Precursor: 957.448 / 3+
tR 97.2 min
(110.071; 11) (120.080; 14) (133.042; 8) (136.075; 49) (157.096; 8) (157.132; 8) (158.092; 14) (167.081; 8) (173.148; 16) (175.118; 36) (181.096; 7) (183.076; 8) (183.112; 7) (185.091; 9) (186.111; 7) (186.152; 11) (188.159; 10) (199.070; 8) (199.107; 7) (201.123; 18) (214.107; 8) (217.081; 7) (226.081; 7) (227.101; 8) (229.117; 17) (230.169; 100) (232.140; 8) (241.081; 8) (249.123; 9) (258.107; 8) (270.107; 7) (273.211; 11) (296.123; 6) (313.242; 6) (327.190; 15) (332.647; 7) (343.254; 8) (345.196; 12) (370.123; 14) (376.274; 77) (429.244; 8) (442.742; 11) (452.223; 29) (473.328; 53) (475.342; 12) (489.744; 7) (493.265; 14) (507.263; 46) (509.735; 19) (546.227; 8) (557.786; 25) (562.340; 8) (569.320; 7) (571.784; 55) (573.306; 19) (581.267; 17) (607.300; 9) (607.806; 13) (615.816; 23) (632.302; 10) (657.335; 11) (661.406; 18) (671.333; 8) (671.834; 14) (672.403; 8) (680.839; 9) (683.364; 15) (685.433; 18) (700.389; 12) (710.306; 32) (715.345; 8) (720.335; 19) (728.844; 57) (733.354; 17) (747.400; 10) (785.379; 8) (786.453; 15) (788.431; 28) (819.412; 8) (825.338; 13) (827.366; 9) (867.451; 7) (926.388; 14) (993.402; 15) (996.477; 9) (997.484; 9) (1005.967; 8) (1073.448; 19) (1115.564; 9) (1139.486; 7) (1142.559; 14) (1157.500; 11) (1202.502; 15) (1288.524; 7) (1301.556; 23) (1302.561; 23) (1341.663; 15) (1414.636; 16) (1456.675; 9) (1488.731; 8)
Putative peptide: (tmt)-ARENPSEEAQN(deam)LVEFTDEEGYGR
ID confidence: very likely
Other candidates: none close
Calculated monoisotopic mass: 2869.3205 Da
From protein: Splicing factor 3A subunit 3 (SF3A3, Q12874)
Location: 116-138
Taxon: Homo sapiens
Identified fragments: 120.080 [immonium F], 136.075 [immonium Y], 158.092 [y1-NH3], 175.118 [y1], 230.169 [cleaved tag], 232.140 [y2], 273.211 [a1], 442.742 [b6++], 452.223 [y4], 507.263 [b7++], 569.320 [b3-NH3], 571.784 [b8++], 581.267 [y5], 607.300 [b9++], 607.806 [b9++ M+1], 671.333 [b10++], 683.364 [b4-NH3], 700.389 [b4], 710.306 [y6], 720.335 [b11-NH3++], 728.844 [b11++], 785.379 [b12++], 825.338 [y7], 867.451 [b6-NH3], 926.388 [y8], 996.477 [b7-NH3], 997.484 [b7-NH3 M+1], 1073.448 [y9], 1142.559 [b8], 1202.502 [y10], 1301.556 [y11], 1302.561 [y11 M+1], 1341.663 [b10], 1414.636 [y12], 1456.675 [b11]

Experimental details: This one is from Homo sapiens. The sample: strain: HuCCT1; material: biliary tract cancer cells; extract: whole proteome. Proteins were digested with trypsin. The instrument in this experiment was Q Exactive.